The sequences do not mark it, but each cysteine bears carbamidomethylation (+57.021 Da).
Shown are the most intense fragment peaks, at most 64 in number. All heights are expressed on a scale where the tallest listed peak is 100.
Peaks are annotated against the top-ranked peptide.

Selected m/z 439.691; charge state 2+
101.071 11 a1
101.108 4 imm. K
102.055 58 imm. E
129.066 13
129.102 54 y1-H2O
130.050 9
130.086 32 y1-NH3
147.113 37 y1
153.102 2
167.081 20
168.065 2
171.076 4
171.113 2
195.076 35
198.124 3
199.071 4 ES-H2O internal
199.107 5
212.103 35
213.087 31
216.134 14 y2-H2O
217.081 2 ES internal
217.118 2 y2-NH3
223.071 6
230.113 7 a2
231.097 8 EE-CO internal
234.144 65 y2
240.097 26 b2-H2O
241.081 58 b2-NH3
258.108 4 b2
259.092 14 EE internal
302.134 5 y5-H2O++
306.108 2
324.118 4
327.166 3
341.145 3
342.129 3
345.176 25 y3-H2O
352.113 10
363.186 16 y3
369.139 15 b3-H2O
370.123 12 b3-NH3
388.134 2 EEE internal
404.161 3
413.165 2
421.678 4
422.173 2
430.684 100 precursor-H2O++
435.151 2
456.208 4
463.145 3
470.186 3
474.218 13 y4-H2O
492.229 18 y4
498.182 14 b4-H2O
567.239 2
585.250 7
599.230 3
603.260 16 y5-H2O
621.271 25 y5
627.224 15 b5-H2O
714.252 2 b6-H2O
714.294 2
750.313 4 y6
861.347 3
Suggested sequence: QEEEESK, probability 99%
Formula: C34H55N9O18
Bonds covered: 6 of 6
Precursor neutral mass: 877.367 Da
Order not fixed by the main ion series: none

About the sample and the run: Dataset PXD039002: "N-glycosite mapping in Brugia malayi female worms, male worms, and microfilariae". The biological source of the sample is Brugia malayi. Recorded for this sample: material: whole worms; time: adult male; treatment: PNGase F deglycosylation in 18O water; extract: total tryptic peptides (no enrichment). Enzyme: trypsin. These spectra were measured on Q Exactive.